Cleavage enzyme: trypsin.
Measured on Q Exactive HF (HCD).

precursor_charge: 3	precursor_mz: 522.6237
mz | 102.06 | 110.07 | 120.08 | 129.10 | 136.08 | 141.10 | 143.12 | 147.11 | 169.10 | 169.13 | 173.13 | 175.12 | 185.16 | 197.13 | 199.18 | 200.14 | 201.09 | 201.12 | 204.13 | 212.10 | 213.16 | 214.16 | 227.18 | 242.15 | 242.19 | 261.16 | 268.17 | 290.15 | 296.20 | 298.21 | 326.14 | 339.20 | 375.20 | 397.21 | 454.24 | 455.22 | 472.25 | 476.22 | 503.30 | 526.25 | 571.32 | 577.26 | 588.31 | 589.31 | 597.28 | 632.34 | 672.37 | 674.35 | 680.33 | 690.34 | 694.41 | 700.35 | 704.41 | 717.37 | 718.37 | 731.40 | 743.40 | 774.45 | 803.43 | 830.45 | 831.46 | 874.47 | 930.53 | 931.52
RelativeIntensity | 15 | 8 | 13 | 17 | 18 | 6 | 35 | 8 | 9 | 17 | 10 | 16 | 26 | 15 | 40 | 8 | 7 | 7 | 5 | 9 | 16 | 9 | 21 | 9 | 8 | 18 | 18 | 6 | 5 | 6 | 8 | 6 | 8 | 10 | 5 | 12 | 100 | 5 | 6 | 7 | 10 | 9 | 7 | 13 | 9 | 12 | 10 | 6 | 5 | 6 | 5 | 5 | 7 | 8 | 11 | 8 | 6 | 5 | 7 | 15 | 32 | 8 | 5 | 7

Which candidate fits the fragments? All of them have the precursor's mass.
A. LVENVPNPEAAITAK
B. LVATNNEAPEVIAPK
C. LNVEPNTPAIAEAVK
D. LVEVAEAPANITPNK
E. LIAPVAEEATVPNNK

Answer E: LIAPVAEEATVPNNK. The number of matched b and y ions is 2 for A, 2 for B, 1 for C, 3 for D and 10 for E.

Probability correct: 0.99
Annotated peaks: Imm-E (102.06) | y1-18 (129.10) | y1 (147.11) | a2 (199.18) | b2 (227.18) | y2 (261.16) | APV internal (268.17) | b3 (298.21) | PNN internal (326.14) | APVA internal (339.20) | y3 (375.20) | PVAE internal (397.21) | y4-18 (454.24) | y4-17 (455.22) | y4 (472.25) | PVAEE internal (526.25) | y5 (571.32) | PVAEEA internal (597.28) | y6 (672.37) | b7 (694.41) | y14-17(2+) (718.37) | y7 (743.40)